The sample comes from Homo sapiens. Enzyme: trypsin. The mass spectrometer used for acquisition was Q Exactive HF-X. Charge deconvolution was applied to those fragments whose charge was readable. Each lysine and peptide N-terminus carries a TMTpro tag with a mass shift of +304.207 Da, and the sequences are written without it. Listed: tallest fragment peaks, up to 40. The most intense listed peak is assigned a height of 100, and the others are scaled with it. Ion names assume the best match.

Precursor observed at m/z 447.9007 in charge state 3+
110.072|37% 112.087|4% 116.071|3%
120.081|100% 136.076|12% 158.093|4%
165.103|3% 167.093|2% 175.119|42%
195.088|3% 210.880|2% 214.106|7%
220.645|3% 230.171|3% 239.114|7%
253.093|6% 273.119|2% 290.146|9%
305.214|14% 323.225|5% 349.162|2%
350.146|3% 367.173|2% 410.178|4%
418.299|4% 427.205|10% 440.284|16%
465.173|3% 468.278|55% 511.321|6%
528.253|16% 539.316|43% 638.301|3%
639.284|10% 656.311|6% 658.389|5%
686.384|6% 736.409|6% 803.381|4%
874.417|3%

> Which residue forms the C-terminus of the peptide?
R, that is, arginine.

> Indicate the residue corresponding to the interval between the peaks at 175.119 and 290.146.
The gap equals 115.027 and corresponds to aspartate (D), which has a residue mass of 115.027.

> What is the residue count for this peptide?
Residue count: 8.

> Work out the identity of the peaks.
y1	175.12
y2	290.15
y3	427.21
y3++	214.11
y4	528.25
y5	656.31
y6	803.38
y7	874.42
b1	468.28
b2	539.32
b3	686.38
y1-NH3	158.09
y2-NH3	273.12
y3-NH3	410.18
y5-H2O	638.30
y5-NH3	639.28
a1	440.28
a2	511.32
a3	658.39
int(TH)	239.11
int(HD)	253.09
int(QTH-H2O)	349.16
int(QTH)	367.17
Imm-H	110.07
Imm-R-NH3	112.09
Imm-F	120.08
Imm-Y	136.08
intact tag	305.21

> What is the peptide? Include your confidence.
YAFQTHDR
Confidence: near certain

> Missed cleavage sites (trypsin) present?
Zero.

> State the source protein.
RAC-beta serine/threonine-protein kinase (AKT2, P31751), residues 217 to 224.

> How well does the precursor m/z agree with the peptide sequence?
Error +0.4 ppm vs. calculated m/z 447.9005.

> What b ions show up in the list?
b1, b2 and b3.